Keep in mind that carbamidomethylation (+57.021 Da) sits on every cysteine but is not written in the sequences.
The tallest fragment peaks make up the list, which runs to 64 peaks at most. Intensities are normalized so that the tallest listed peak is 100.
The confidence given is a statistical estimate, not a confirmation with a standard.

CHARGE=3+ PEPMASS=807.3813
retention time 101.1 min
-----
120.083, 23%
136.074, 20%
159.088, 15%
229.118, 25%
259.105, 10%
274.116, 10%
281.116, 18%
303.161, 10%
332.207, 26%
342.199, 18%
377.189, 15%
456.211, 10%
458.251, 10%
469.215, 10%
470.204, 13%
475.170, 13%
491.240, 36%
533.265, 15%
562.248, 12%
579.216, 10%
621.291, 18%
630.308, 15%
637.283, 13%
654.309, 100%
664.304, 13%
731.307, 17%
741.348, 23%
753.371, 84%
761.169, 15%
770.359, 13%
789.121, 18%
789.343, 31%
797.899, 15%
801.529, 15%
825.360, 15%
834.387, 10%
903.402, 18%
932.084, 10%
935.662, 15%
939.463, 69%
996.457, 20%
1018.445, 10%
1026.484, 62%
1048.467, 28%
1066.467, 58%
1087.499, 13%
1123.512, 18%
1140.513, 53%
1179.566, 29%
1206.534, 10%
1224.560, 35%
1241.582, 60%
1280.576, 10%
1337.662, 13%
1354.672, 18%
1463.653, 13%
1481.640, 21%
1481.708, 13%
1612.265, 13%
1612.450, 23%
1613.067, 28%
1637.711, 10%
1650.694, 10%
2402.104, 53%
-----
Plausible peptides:
  LDLSGGSSADYITNSWVYNTEK (confident, 99%)
Chemical formula: C106H158N26O39
Share of listed intensity explained: 61%
Cleavages seen: 13 of 21
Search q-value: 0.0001
Neutral mass: 2419.122 Da
Order not shown by the fragments: L1-D2, G5-S7, S8-D10, N19-K22
Peak annotations:
491.240	y4
654.309	y5
753.371	y6
377.189	y6 2+
939.463	y7
1026.484	y8
1140.513	y9
1241.582	y10
621.291	y10 2+
1354.672	y11
996.457	y18 2+
229.118	b2
342.199	b3
630.308	b7
903.402	b10
1066.467	b11
1179.566	b12
1280.576	b13
637.283	y5-NH3
1123.512	y9-NH3
562.248	y9-NH3 2+
1224.560	y10-NH3
1337.662	y11-NH3
1087.499	y20-H2O 2+
770.359	b9-H2O
1048.467	b11-H2O
1463.653	b15-H2O
274.116	int SW
136.074	Y immonium

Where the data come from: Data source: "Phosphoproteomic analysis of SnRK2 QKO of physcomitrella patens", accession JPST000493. Experimental condition: organism: Physcomitrella patens. The protease used was trypsin. MS/MS acquired on TripleTOF 5600.